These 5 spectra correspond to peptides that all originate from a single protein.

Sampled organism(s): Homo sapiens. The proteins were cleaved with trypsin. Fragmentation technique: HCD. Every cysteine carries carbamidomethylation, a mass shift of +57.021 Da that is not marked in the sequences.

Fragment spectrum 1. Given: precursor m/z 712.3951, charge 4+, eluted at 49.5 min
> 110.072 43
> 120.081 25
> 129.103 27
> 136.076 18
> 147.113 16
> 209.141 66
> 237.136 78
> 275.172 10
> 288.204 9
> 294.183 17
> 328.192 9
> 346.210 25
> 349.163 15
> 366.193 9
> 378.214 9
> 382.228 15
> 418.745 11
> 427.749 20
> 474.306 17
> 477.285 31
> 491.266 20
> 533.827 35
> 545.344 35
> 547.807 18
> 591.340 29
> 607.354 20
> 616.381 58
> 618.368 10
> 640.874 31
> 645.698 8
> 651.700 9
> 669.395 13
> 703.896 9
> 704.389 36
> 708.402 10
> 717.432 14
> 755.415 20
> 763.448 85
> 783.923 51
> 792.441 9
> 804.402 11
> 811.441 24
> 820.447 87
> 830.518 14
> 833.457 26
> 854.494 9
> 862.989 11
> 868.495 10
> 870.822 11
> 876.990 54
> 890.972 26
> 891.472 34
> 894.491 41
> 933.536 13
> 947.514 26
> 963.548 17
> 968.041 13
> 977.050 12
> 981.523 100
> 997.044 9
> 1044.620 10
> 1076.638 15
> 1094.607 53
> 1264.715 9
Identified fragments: 147.113 y1 +K | 275.172 y3 +GA | 346.210 y4 +A | 474.306 y5 +K | 545.344 y6 +A | 616.381 y7 +A | 763.448 y8 +F | 382.228 y8++ | 894.491 y9 +M | 981.523 y10 +S | 491.266 y10++ | 1094.607 y11 +L | 547.807 y11++ | 1264.715 y13 +GI | 783.923 y17++ | 833.457 y18++ +V | 890.972 y19++ +D | 947.514 y20++ +L | 997.044 y21++ +V | 870.822 y26+++ | 237.136 b2 +HV | 378.214 b6++ | 854.494 b7 +V | 427.749 b7++ | 477.285 b8++ +V | 533.827 b9++ +L | 591.340 b10++ +D | 640.874 b11++ +V | 820.447 b16++ | 876.990 b17++ +I | 933.536 b18++ +L | 977.050 b19++ +S | 651.700 b19+++ | 129.103 y1-H2O | 366.193 b3-H2O | 418.745 b7-H2O++ | 703.896 b13-H2O++ | 704.389 b13-NH3++ | 811.441 b16-H2O++ | 968.041 b19-H2O++ | 209.141 a2 | 110.072 imm. H | 120.081 imm. F | 891.472 y19++ iso1
First choice: HVFKDKVVLDVGSGTGILSMFAAKAGAK
Reliability: 0.99

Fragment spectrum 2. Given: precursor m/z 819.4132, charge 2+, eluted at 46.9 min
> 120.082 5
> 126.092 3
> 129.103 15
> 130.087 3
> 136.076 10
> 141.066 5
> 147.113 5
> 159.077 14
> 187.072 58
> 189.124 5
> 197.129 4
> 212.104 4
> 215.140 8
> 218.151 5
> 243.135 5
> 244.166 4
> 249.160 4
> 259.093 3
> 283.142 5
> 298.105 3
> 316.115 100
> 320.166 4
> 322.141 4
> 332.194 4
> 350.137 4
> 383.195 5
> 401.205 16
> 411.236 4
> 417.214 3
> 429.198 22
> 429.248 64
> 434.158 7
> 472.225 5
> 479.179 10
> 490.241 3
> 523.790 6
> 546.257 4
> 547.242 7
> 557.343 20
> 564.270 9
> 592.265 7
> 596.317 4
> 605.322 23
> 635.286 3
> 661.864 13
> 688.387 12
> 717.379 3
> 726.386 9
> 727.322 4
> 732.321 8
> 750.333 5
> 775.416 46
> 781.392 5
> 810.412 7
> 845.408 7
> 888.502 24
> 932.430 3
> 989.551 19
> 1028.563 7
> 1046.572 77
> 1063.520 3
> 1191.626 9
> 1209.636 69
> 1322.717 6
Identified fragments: 147.113 y1 +K | 218.151 y2 +A | 332.194 y3 +N | 429.248 y4 +P | 557.343 y5 +K | 688.387 y6 +M | 775.416 y7 +S | 888.502 y8 +I | 989.551 y9 +T | 1046.572 y10 +G | 523.790 y10++ | 1209.636 y11 +Y | 605.322 y11++ | 1322.717 y12 +I | 661.864 y12++ | 726.386 y13++ +E | 187.072 b2 +GE | 316.115 b3 +E | 429.198 b4 +I | 592.265 b5 +Y | 750.333 b7 +GT | 129.103 y1-H2O | 130.087 y1-NH3 | 411.236 y4-H2O | 1028.563 y10-H2O | 1191.626 y11-H2O | 596.317 y11-H2O++ | 717.379 y13-H2O++ | 298.105 b3-H2O | 732.321 b7-H2O | 845.408 b8-H2O | 159.077 a2 | 401.205 a4 | 564.270 a5 | 810.412 p-H2O++ | 197.129 internal-TI-H2O | 212.104 internal-PN | 215.140 internal-TI | 243.135 internal-EI | 259.093 internal-EE | 283.142 internal-PNA | 322.141 internal-YGT | 136.076 imm. Y
First choice: GEEIYGTISMKPNAK
Reliability: 0.99

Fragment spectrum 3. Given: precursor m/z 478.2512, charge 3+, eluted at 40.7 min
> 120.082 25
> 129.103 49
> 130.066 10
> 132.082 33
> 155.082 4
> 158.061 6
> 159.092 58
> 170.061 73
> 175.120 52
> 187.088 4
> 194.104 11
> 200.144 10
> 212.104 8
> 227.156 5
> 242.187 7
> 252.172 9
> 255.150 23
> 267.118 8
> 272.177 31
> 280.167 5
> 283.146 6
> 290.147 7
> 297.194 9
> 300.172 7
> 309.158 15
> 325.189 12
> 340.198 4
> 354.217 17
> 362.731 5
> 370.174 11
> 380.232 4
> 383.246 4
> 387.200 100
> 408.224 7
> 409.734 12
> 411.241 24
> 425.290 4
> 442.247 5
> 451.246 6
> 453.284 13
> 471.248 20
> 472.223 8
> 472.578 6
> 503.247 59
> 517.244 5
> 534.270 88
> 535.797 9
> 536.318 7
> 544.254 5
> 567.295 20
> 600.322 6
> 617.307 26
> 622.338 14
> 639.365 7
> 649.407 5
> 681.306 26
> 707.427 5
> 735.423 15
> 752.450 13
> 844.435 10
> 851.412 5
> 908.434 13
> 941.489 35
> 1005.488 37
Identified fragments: 175.120 y1 +R | 290.147 y2 +D | 387.200 y3 +P | 194.104 y3++ | 534.270 y4 +F | 681.306 y5 +M[Oxidation] | 851.412 y7 +GL | 908.434 y8 +G | 1005.488 y9 +P | 503.247 y9++ | 567.295 y10++ +K | 300.172 b2 +WL | 639.365 b6 | 752.450 b7 +L | 370.174 y3-NH3 | 517.244 y4-NH3 | 617.307 y5-CH4SO | 844.435 y8-CH4SO | 941.489 y9-CH4SO | 471.248 y9-CH4SO++ | 411.241 b3-NH3 | 622.338 b6-NH3 | 735.423 b7-NH3 | 272.177 a2 | 472.578 p-NH3+++ | 155.082 internal-PG | 212.104 internal-PGG | 242.187 internal-LK | 325.189 internal-PGGL | 340.198 internal-KPGG | 472.223 internal-PGGLM[Oxidation] | 120.082 imm. F | 159.092 imm. W
First choice: WLKPGGLM[Oxidation]FPDR
Reliability: 0.99

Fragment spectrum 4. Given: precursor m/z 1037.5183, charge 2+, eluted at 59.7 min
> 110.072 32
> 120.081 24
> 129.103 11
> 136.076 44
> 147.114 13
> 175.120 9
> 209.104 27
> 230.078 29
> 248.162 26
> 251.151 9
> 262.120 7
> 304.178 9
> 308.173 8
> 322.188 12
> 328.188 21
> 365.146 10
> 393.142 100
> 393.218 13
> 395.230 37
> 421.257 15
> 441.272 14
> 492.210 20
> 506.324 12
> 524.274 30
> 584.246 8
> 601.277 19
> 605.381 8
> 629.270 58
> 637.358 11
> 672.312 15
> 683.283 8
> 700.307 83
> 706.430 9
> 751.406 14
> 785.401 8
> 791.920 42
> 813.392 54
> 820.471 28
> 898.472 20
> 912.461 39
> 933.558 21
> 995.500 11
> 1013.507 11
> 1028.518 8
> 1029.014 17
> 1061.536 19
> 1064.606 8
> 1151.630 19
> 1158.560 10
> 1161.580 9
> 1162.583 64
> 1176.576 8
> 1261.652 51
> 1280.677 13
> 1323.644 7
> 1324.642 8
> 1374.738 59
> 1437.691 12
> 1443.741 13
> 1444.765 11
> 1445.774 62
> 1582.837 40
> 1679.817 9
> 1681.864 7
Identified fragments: 147.114 y1 +K | 248.162 y2 +T | 395.230 y3 +F | 524.274 y4 +E | 637.358 y5 +I | 751.406 y6 +N | 898.472 y7 +F | 1061.536 y8 +Y | 1162.583 y9 +T | 1261.652 y10 +V | 1374.738 y11 +L | 1445.774 y12 +A | 1582.837 y13 +H | 791.920 y13++ | 230.078 b2 +ND | 393.142 b3 +Y | 492.210 b4 +V | 629.270 b5 +H | 700.307 b6 +A | 813.392 b7 +L | 912.461 b8 +V | 1013.507 b9 +T | 1176.576 b10 +Y | 1323.644 b11 +F | 1437.691 b12 +N | 1679.817 b14 +IE | 129.103 y1-H2O | 683.283 b6-NH3 | 995.500 b9-H2O | 1158.560 b10-H2O | 365.146 a3 | 601.277 a5 | 672.312 a6 | 785.401 a7 | 1028.518 p-H2O++ | 1029.014 p-NH3++ | 209.104 internal-HA | 262.120 internal-FN | 308.173 internal-VHA | 322.188 internal-HAL | 421.257 internal-VHAL | 110.072 imm. H | 120.081 imm. F | 136.076 imm. Y | 1324.642 b11 iso1
First choice: NDYVHALVTYFNIEFTK
Reliability: 0.99

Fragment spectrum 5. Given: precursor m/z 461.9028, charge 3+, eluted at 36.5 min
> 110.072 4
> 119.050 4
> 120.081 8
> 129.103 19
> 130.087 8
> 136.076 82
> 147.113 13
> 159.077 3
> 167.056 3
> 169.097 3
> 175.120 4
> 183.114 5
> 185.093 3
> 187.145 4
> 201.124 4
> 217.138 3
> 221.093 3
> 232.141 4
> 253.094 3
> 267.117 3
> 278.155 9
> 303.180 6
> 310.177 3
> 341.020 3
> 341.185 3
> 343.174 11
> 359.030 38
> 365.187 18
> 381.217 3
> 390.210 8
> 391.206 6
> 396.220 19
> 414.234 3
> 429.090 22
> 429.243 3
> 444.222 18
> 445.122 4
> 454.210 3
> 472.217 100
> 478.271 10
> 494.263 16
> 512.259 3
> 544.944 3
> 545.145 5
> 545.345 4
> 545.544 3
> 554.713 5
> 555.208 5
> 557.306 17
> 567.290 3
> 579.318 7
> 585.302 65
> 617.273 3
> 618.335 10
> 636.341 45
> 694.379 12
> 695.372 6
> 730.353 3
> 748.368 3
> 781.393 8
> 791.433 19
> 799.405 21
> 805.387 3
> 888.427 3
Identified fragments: 147.113 y1 +K | 278.155 y2 +M | 365.187 y3 +S | 478.271 y4 +I | 579.318 y5 +T | 636.341 y6 +G | 799.405 y7 +Y | 343.174 b3 +RGE | 472.217 b4 +E | 585.302 b5 +I | 748.368 b6 +Y | 805.387 b7 +G | 129.103 y1-H2O | 130.087 y1-NH3 | 618.335 y6-H2O | 781.393 y7-H2O | 454.210 b4-H2O | 567.290 b5-H2O | 730.353 b6-H2O | 888.427 b8-H2O | 444.222 a4 | 557.306 a5 | 159.077 internal-GT | 183.114 internal-IS-H2O | 201.124 internal-IS | 221.093 internal-YG | 136.076 imm. Y
First choice: RGEEIYGTISMK
Reliability: 0.99

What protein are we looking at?
Protein arginine N-methyltransferase 8 (PRMT8, Q9NR22).

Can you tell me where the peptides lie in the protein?
HVFKDKVVLDVGSGTGILSMFAAKAGAK (108-135), WLKPGGLMFPDR (207-218), NDYVHALVTYFNIEFTK (301-317), RGEEIYGTISMK (350-361), GEEIYGTISMKPNAK (351-365).

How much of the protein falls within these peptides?
Coverage by residue: 73 of 394 (19%).